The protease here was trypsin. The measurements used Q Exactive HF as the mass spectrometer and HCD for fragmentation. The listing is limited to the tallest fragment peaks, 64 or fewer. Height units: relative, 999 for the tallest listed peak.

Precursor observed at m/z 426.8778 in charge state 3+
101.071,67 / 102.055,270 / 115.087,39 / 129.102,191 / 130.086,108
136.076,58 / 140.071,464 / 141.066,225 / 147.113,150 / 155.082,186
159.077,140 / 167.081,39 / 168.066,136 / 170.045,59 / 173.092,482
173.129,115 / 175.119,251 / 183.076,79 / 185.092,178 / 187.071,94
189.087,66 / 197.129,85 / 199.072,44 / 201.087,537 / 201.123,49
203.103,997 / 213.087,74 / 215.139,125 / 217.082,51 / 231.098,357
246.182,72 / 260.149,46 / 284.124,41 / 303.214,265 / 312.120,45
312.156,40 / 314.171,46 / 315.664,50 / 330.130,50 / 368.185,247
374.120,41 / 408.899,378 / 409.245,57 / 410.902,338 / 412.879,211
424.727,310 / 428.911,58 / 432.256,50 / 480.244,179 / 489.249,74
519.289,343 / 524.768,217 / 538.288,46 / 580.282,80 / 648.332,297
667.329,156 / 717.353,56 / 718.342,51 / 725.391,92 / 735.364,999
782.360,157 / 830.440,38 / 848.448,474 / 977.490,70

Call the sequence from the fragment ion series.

The precursor ion (m/z 426.8778, charge 3+) has a neutral mass of 1277.612 Da.

Start at 19.018 (water plus a proton) and follow the y series from the C-terminus:
y1 175.119: +156.101 = R
y2 303.214: +128.095 = K
y3 432.256: +129.042 = E
y4 519.289: +87.033 = S
y5 648.332: +129.043 = E
y6 735.364: +87.032 = S
y7 848.448: +113.084 = L/I
y8 977.490: +129.042 = E
End of the y ladder to MH+: 301.13 = a gap that this step does not resolve

The steps fix <301.13>ELSESEKR, where a mass stands for residues that they leave open. I and L are not distinguished.

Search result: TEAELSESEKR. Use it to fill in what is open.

The gap of 301.13 is TEA, calculated 301.127.
The peptide's calculated mass is 1277.610 Da.

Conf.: 99%
Fragment assignments: 175.119 y1; 303.214 y2; 432.256 y3; 519.289 y4; 260.149 y4^2; 648.332 y5; 735.364 y6; 368.185 y6^2; 848.448 y7; 424.727 y7^2; 977.490 y8; 489.249 y8^2; 524.768 y9^2; 231.098 b2; 315.664 y5-H2O^2; 717.353 y6-H2O; 718.342 y6-NH3; 830.440 y7-H2O; 480.244 y8-H2O^2; 580.282 y10-H2O^2; 213.087 b2-H2O; 284.124 b3-H2O; 203.103 a2; 173.092 int EA-CO; 173.129 int LS-CO; 183.076 int EA-H2O; 189.087 int SE-CO; 199.072 int SE-H2O; 201.087 int EA; 201.123 int LS; 217.082 int SE; 312.120 int EAE-H2O; 314.171 int AEL; 330.130 int EAE; 102.055 Imm-E